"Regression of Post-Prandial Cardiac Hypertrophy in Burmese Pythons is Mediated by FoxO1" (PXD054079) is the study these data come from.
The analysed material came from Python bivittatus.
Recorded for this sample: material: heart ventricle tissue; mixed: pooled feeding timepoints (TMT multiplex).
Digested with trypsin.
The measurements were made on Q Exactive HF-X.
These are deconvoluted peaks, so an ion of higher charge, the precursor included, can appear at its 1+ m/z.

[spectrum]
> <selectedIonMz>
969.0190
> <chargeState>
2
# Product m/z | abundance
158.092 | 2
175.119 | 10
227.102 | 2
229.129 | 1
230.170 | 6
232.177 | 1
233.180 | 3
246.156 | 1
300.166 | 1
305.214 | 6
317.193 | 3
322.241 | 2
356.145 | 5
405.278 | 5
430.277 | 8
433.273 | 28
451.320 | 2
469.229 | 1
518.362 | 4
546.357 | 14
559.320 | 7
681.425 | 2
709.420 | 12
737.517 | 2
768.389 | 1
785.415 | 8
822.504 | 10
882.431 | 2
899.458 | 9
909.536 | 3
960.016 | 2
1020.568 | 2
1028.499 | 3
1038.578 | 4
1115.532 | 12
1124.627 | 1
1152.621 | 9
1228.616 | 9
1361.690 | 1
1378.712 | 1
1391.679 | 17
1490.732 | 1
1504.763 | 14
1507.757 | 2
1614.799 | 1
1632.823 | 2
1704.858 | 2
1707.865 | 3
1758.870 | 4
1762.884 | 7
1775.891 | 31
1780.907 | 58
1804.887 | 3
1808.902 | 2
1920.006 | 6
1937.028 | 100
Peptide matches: {"[+304.2071]-QIYLSENPEEIAAR": "99%"}
Molecular formula: C79[13C]7H138N20[15N]2O28; Calculated monoisotopic mass: 1936.0226 Da; Error: +0.4 ppm; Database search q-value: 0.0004; Species: Python bivittatus; Residues whose order the peaks leave open: P8-E9
Labelled peaks: 175.12 is y1; 246.16 is y2; 317.19 is y3; 430.28 is y4; 559.32 is y5; 785.42 is y7; 899.46 is y8; 1028.50 is y9; 1115.53 is y10; 1228.62 is y11; 1391.68 is y12; 1504.76 is y13; 433.27 is b1; 546.36 is b2; 709.42 is b3; 822.50 is b4; 909.54 is b5; 1038.58 is b6; 1152.62 is b7; 1378.71 is b9; 1507.76 is b10; 158.09 is y1-NH3; 229.13 is y2-NH3; 300.17 is y3-NH3; 768.39 is y7-NH3; 882.43 is y8-NH3; 1020.57 is b6-H2O; 1361.69 is b9-NH3; 1490.73 is b10-NH3; 405.28 is a1; 518.36 is a2; 681.43 is a3; 1124.63 is a7; 960.02 is precursor-H2O^2; 1937.03 is precursor; 227.10 is int PE; 356.15 is int PEE; 469.23 is int PEEI; 305.21 is cleaved tag